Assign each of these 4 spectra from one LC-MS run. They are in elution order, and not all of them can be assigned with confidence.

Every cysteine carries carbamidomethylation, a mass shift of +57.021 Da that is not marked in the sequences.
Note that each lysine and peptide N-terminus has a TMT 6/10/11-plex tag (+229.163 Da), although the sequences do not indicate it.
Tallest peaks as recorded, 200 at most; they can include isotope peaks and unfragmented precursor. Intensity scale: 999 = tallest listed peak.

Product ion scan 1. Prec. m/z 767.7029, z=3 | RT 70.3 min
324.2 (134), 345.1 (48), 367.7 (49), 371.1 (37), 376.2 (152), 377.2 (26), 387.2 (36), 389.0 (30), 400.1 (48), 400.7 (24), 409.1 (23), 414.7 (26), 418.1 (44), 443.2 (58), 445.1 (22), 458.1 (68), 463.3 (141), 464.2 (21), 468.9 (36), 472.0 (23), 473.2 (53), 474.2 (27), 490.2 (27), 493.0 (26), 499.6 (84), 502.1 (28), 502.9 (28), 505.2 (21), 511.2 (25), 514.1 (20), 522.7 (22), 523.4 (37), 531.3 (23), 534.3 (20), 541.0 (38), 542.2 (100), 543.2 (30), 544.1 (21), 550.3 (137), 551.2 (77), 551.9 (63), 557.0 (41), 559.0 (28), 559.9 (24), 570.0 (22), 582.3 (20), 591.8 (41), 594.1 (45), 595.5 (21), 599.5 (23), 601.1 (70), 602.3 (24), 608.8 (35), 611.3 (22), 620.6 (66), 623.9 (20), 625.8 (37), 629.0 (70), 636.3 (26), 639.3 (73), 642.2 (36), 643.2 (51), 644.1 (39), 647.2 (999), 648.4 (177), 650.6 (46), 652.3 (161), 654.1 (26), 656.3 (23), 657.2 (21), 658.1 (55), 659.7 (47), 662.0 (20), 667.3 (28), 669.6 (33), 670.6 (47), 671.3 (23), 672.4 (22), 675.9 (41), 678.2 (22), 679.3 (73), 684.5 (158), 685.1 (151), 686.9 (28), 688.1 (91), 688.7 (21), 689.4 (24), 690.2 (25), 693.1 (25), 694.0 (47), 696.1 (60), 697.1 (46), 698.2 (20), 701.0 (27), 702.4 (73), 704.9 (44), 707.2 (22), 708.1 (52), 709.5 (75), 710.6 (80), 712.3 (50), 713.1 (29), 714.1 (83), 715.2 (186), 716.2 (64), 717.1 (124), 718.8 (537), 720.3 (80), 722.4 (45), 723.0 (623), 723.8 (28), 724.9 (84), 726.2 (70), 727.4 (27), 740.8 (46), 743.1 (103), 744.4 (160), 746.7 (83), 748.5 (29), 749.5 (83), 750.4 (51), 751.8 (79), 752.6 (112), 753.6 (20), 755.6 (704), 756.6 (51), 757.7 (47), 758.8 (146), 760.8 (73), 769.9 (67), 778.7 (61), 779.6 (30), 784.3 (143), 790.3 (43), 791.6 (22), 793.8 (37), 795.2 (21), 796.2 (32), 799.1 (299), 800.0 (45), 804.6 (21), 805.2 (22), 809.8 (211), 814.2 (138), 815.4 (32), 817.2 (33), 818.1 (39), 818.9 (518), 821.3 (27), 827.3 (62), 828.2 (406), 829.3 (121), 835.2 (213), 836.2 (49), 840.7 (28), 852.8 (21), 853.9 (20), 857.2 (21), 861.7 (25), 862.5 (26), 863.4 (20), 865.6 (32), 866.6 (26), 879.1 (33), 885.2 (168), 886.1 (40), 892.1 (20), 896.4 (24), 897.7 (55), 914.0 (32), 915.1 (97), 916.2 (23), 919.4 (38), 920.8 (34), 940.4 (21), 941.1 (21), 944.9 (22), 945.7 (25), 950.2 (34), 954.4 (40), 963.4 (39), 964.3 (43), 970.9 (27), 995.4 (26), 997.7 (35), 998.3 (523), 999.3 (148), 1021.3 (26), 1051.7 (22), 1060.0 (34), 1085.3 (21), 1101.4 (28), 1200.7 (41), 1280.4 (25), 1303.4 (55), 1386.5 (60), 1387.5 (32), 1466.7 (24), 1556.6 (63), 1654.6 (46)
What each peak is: y1 = 376.2, y2 = 463.3, y3 = 550.3, y4 = 647.2, y4++ = 324.2, y5 = 814.2, y6 = 915.1, y8 = 1101.4, y10 = 1303.4, y10++ = 652.3, b1 = 345.1, b3 = 557.0, b5 = 715.2, b7 = 885.2, b8 = 998.3, b8++ = 499.6, b12 = 1386.5, b13++ = 744.4, b14 = 1654.6, y12-H3PO4++ = 688.1, b14-H3PO4 = 1556.6, b14-H2O++ = 818.9, b6 or b14++ = 828.2, y1 iso1 = 377.2, y2 iso1 = 464.2, b7 iso1 = 886.1, y6 iso1 = 916.2, b8 iso1 = 999.3, b12 iso1 = 1387.5
Proposed peptide: DPDSALGISDGETS(ph)PSSK
Est. probability: 0.85
Other candidates: DPDSALGIS(ph)DGETSPSSK 0.05
The fragments leave the site open.
Monoisotopic mass: 2300.0827 Da
Protein match: Cordon-bleu protein-like 1 (Cobll1, Q3UMF0)
Residues the ladder does not order: P2-D3, S4-A5, L6-G7, S9-D10, G11-E12

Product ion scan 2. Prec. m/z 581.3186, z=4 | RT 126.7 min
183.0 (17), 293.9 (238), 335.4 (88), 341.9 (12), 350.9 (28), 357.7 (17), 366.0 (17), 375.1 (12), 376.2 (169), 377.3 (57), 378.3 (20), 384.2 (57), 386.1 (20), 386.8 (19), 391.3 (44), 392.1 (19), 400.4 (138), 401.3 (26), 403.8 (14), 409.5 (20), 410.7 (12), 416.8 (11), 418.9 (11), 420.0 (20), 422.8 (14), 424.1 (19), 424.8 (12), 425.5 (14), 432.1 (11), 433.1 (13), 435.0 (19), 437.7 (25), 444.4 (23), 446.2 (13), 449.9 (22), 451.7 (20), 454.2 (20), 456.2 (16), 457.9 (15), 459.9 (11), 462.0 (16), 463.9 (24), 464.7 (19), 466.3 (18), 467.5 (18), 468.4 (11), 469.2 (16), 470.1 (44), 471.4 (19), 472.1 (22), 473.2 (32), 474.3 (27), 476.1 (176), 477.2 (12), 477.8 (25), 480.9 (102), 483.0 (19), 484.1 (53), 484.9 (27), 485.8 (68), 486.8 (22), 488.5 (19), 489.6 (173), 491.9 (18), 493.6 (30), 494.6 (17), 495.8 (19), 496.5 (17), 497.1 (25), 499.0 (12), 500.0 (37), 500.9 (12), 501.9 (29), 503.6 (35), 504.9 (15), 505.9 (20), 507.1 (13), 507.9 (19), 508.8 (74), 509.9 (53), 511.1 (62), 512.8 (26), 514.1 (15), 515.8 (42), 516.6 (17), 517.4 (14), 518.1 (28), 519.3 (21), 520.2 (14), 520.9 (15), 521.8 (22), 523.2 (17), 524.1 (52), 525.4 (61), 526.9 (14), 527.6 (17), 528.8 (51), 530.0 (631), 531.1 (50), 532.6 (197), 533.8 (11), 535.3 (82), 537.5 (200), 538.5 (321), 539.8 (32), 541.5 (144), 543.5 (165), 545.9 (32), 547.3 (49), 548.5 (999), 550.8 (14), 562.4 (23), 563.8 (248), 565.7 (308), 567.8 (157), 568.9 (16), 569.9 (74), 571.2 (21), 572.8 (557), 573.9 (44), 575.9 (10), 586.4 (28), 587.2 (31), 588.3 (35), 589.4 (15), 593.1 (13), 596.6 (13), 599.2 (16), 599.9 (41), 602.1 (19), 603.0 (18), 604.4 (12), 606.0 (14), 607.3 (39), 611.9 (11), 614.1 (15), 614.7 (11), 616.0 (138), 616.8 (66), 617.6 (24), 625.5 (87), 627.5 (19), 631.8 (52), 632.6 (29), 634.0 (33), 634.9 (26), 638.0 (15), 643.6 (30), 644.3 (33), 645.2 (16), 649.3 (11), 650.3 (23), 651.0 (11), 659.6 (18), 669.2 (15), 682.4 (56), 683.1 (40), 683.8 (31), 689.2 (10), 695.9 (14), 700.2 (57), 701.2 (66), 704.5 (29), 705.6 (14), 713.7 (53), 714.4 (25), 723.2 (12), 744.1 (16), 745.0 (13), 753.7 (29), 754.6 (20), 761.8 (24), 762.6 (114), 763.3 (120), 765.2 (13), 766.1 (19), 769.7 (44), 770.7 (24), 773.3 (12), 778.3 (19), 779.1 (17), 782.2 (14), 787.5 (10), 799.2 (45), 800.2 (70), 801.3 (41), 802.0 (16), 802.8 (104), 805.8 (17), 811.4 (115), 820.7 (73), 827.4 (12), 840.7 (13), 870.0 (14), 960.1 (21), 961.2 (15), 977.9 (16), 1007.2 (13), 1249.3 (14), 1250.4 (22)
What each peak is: y1 = 376.2, y3 = 586.4, y3++ = 293.9, y11++ = 762.6, b6++ = 400.4, y4-H3PO4++ = 335.4, y12-H3PO4++ = 763.3, y12-H2O++ = 802.8, b9-H2O++ = 565.7, b10-H2O++ = 616.0, y6++ or y2 = 489.6, y1 iso1 = 377.3
Proposed peptide: LSVNGVCTSTPPLT(ph)PIK
Est. probability: 0.90
Other candidates: LSVNGVCTST(ph)PPLTPIK 0.05
The fragments leave the site open.
Monoisotopic mass: 2321.2472 Da
Protein match: ERBB receptor feedback inhibitor 1 (Errfi1, Q99JZ7)
Residues the ladder does not order: L1-V6, C7-T14, P15-I16

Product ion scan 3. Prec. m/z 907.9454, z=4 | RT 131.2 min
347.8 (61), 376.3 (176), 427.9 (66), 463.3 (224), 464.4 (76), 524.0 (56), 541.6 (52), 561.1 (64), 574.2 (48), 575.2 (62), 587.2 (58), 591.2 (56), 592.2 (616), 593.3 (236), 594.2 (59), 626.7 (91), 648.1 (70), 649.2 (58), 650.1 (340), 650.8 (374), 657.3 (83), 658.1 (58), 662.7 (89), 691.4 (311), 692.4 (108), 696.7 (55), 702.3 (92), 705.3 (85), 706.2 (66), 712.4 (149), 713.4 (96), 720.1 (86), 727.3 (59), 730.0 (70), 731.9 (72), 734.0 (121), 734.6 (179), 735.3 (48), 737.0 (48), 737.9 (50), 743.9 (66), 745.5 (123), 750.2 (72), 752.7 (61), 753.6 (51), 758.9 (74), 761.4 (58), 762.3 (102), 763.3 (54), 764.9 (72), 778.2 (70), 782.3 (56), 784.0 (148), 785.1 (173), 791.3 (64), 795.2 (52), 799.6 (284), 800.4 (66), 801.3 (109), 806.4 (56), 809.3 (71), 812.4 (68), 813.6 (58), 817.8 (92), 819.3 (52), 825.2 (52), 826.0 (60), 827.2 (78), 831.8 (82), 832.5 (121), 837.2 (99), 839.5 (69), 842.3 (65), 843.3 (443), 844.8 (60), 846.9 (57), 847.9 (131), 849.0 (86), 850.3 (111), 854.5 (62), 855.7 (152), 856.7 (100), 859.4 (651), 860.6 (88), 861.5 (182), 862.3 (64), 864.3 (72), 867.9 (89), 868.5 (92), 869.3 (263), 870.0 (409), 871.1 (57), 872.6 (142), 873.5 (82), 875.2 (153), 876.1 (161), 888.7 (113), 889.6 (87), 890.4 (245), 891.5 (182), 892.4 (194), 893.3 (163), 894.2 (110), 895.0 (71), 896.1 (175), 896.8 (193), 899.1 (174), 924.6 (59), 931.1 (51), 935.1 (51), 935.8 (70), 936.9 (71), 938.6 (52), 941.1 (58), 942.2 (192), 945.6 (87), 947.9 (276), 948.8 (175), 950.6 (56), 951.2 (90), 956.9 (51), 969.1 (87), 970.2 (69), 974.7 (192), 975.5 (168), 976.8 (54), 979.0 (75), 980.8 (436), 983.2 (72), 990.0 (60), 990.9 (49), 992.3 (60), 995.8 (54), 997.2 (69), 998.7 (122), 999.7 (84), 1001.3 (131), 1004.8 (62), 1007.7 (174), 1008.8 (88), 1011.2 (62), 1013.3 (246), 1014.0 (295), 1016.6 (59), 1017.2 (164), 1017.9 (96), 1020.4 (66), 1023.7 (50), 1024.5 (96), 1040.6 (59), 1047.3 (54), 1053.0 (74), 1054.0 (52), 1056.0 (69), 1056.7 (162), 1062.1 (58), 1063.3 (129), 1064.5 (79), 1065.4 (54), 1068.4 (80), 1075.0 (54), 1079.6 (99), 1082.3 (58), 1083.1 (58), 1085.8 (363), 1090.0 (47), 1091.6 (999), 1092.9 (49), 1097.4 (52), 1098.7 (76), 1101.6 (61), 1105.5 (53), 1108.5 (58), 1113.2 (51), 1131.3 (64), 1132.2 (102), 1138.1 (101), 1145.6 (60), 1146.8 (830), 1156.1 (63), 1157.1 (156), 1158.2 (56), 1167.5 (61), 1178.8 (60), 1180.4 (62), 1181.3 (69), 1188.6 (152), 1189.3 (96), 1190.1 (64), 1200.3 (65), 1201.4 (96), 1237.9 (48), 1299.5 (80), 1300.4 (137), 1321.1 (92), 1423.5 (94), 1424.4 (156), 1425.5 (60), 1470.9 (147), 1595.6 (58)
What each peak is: y1 = 376.3, y2 = 463.3, y3 = 592.2, y4 = 691.4, y5 = 762.3, b4 = 657.3, y5-NH3 = 745.5, y6-NH3 = 859.4, y2 iso1 = 464.4, y3 iso1 = 593.3, y4 iso1 = 692.4, y5 iso1 = 763.3, y6-NH3 iso1 = 860.6
Proposed peptide: VITNQYNS(ph)PTGLYSSENISNFNNAVESK
Est. probability: 0.70
Other candidates: VITNQYNSPT(ph)GLYSSENISNFNNAVESK 0.05; VITNQYNSPTGLYS(ph)SENISNFNNAVESK 0.05
The fragments leave the site open.
Protein match: PDZ and LIM domain protein 1 (Pdlim1, O70400)

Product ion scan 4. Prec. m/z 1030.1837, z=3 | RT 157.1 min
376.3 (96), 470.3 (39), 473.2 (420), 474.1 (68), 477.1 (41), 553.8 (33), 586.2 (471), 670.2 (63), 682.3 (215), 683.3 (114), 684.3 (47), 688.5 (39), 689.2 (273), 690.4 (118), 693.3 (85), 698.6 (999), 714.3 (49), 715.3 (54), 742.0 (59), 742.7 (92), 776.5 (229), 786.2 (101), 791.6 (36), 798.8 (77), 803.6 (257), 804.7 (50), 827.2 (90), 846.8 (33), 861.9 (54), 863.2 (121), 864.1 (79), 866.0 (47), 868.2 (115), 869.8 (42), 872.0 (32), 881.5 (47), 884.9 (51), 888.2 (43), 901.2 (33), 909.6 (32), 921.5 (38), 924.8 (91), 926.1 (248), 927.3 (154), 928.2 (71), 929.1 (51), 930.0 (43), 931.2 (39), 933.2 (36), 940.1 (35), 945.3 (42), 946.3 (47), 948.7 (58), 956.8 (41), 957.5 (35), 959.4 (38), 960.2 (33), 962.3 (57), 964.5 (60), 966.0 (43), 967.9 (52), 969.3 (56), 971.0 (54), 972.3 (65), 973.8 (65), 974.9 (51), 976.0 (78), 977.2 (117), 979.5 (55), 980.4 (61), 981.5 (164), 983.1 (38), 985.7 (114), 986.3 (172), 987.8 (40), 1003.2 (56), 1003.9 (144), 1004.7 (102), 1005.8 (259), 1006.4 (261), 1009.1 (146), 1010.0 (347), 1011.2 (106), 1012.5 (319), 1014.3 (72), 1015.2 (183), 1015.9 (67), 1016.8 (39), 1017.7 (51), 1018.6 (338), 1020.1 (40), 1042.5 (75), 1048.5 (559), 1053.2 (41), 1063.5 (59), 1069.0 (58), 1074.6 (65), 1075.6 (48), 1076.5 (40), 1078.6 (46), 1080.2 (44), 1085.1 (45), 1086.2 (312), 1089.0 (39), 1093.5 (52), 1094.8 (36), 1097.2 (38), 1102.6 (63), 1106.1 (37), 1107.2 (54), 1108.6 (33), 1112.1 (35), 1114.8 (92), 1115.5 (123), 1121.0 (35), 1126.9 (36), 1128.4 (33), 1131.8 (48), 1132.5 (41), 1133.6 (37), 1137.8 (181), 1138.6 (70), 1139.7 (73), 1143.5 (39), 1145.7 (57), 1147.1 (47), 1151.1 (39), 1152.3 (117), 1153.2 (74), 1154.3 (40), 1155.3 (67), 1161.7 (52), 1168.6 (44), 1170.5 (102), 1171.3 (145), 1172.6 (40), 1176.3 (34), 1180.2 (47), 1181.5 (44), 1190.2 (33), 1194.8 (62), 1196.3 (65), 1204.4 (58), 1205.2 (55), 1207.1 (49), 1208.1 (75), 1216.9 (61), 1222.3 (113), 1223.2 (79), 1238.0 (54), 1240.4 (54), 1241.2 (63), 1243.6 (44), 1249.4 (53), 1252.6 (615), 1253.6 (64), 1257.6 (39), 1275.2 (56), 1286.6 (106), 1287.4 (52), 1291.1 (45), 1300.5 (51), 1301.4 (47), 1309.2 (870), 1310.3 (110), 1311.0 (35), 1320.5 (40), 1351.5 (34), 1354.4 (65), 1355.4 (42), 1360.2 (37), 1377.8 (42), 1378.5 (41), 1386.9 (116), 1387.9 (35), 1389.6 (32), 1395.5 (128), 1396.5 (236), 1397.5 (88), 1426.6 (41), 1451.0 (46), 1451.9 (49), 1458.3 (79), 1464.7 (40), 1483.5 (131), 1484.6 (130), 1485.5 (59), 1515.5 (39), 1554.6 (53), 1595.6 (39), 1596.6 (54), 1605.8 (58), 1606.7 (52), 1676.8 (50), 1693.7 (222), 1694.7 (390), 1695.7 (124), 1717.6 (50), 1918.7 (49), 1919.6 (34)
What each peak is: y6 = 682.3, y10 = 1170.5, y10++ = 586.2, y12 = 1395.5, y12++ = 698.6, y14 = 1605.8, y14++ = 803.6, y15++ = 868.2, y16++ = 924.8, y17++ = 981.5, b2 = 473.2, b9 = 1240.4, b11 = 1483.5, b13 = 1693.7, b15 = 1918.7, b20++ = 1252.6, b2 iso1 = 474.1, y6 iso1 = 683.3, b11 iso1 = 1484.6, y14 iso1 = 1606.7, b15 iso1 = 1919.6
Proposed peptide: ENSGS(ph)LETINEPIPQPM(ox)PFPPSIIR
Est. probability: 0.50
Other candidates: ENS(ph)GSLETINEPIPQPM(ox)PFPPSIIR 0.35; ENSGSLET(ph)INEPIPQPM(ox)PFPPSIIR 0.05
The fragments leave the site open.
Protein match: Membrane-associated guanylate kinase, WW and PDZ domain-containing protein 3 (Magi3, Q9EQJ9)

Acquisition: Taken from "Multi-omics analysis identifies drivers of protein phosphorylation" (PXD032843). The sample is from Mus musculus. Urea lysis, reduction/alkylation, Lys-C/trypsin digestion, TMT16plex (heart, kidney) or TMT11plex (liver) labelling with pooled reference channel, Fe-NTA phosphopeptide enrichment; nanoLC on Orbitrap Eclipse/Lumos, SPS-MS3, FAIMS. Proteins were proteolysed with trypsin. For these spectra the fragmentation method was CID. Expect fragment mass errors of up to 0.5 m/z.